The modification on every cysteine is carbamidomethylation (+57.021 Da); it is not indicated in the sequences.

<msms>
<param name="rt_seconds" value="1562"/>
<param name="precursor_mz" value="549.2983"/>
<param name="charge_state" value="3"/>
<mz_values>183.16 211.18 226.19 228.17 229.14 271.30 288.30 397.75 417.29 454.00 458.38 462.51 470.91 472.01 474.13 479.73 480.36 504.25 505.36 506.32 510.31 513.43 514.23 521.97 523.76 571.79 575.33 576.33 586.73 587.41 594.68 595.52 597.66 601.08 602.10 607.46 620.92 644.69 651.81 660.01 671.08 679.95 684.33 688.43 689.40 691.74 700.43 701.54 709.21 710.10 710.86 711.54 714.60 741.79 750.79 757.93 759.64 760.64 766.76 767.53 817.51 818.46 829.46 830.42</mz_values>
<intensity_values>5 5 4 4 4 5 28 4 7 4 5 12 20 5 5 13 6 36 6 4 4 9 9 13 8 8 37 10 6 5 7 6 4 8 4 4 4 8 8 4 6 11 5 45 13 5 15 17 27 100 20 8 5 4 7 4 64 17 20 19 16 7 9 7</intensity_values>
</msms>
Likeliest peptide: KVTEENKELASELR
Confidence in the match: 99%
Monoisotopic mass: 1644.8683 Da
Mass error: +2.9 ppm
Intensity explained: 57%
Bonds covered: 10 of 13
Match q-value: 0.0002
Stretches of unproven order: T3-E4, N6-K7, L13-R14
Ions assigned:
* 211.18 = b2-NH3
* 228.17 = b2
* 288.30 = y2 or y5(2+)
* 417.29 = y3
* 458.38 = b4
* 470.91 = b8-H2O(2+)
* 479.73 = b8(2+)
* 504.25 = y4
* 505.36 = y4 isotope
* 571.79 = b10(2+)
* 575.33 = y5
* 576.33 = y5 isotope
* 587.41 = b5
* 679.95 = b12(2+)
* 684.33 = b6-NH3
* 688.43 = y6
* 689.40 = y6 isotope
* 710.10 = y12(2+)
* 759.64 = y13(2+)
* 817.51 = y7
* 818.46 = y7 isotope
* 829.46 = b7

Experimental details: The sample originates from Sus scrofa domesticus. Sample conditions: strain: Pietrain; material: ejaculated spermatozoa; health: mature fertile; fraction: gel band 3; extract: SDS extraction, SDS-PAGE in-gel tryptic digest. Digestion was done with trypsin. Acquisition: CID on LTQ Orbitrap Velos. Fragment tolerance: 0.5 m/z.